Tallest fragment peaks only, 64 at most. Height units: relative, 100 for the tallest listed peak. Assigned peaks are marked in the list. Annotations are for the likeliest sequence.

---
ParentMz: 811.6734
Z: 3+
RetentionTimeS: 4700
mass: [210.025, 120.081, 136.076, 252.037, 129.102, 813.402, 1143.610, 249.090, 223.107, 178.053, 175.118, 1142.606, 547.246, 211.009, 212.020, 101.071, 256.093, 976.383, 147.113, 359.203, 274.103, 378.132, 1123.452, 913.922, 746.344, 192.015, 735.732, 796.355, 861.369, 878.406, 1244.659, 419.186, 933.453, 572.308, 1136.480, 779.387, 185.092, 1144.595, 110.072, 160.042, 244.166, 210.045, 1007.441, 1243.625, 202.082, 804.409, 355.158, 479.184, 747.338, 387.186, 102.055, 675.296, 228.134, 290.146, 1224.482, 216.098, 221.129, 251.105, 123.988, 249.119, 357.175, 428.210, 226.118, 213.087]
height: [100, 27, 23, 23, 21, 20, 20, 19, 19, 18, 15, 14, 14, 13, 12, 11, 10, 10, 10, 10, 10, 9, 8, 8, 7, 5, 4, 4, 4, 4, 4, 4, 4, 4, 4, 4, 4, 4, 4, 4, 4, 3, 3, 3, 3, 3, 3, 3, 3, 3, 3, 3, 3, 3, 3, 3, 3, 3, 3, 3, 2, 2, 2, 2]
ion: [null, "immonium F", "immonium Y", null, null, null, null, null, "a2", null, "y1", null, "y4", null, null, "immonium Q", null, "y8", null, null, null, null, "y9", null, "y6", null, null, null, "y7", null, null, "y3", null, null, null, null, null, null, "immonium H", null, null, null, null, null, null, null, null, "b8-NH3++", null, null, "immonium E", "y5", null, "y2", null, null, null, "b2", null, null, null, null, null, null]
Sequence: SYNQEHSQSFTFDDAQQEDR selected as M+1, probability 0.90
PTMs: none
Matched intensity: 28%
Bond coverage: 10 of 19
Protein: Chaperone Ric-8A (RIC8A, Q9NPQ8)
Location: 24-43
Taxon: Homo sapiens
Residues the ladder does not order: S1-Y2, N3-T11

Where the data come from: The sample material stems from Homo sapiens. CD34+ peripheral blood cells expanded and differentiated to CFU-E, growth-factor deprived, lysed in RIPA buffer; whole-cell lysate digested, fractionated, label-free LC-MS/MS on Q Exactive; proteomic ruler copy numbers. The protein sample was treated with trypsin for digestion. How were the ions fragmented? By HCD.